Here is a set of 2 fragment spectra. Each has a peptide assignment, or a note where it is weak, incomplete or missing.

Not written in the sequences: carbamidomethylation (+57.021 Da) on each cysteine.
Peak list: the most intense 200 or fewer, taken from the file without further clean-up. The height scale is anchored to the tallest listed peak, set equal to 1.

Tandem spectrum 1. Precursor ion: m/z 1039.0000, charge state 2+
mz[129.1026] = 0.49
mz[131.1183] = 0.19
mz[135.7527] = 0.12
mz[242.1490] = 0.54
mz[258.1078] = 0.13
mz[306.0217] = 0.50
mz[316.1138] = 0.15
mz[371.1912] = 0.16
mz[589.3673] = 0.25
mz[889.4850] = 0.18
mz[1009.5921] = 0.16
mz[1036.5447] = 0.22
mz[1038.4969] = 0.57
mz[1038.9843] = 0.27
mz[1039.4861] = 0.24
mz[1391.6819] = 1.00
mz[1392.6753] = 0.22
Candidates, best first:
#1 IQEGEEPEEFWNSLGGKK [fairly high]
Interpreted peaks: y(6) = 589.3673 | y(8) +WN = 889.4850 | y(9) +F = 1036.5447 | y(12) +PEE = 1391.6819 | b(2) +IQ = 242.1490 | b(3) +E = 371.1912 | y(1)-H2O = 129.1026 | internal QE = 258.1078 | internal EGE = 316.1138 | y(12) isotope = 1392.6753

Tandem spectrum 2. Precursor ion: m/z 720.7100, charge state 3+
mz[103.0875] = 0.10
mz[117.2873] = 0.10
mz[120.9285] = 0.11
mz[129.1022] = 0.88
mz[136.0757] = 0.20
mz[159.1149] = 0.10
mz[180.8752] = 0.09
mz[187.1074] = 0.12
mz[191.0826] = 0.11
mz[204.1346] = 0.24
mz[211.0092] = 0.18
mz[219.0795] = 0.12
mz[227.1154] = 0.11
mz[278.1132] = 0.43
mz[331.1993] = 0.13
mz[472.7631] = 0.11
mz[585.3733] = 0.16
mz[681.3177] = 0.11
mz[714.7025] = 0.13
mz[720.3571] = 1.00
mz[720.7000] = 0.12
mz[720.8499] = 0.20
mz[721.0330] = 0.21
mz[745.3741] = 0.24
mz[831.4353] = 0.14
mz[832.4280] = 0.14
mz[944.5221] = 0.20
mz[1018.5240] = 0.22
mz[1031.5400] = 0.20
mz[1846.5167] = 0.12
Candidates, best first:
#1 KTTEELNEALSAKEEIAQR [low]
Interpreted peaks: y(6) = 745.3741 | y(8) +AK = 944.5221 | y(8)^2 = 472.7631 | y(9) +S = 1031.5400 | b(3) +KTT = 331.1993 | prec-H2O^3 = 714.7025

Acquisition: The sample was taken from Homo sapiens. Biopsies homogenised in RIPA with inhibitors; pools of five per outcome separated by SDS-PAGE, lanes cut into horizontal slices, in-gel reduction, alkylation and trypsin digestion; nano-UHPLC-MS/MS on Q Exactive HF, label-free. The protease here was trypsin. Tandem mass spectra were obtained on Q Exactive HF.